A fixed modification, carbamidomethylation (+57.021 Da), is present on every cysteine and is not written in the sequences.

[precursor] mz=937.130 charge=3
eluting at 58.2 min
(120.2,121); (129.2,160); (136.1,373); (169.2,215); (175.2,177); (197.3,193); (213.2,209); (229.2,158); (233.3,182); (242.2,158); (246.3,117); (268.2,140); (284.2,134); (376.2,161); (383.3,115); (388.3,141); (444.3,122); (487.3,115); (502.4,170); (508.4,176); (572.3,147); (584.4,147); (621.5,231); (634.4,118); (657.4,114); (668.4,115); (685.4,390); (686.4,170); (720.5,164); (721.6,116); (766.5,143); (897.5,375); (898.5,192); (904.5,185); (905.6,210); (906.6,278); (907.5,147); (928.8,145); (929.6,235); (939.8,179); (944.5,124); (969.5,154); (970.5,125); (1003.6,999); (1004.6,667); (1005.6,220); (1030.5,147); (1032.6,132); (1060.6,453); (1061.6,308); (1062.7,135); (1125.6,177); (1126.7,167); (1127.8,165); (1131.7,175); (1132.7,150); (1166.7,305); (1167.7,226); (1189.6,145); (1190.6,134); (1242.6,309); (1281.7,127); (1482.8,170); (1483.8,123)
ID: no confident match

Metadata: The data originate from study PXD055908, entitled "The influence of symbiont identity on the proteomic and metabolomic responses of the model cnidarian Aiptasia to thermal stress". The sample was taken from Exaiptasia diaphana. Host fraction separated from symbionts by centrifugation, freeze-dried; proteins from metabolite-extraction pellet by filter-aided prep (SDC, reduction, alkylation, trypsin), C18 desalting; nanoLC C18 gradient, Orbitrap Fusion Lumos DDA top-20 HCD, ion-trap MS2. Sample details: material: host tissue fraction (symbionts removed). Enzyme used for proteolysis: trypsin. MS/MS on Orbitrap Fusion Lumos, fragmentation by HCD. Low-resolution MS/MS; allow 0.5 m/z on fragment masses.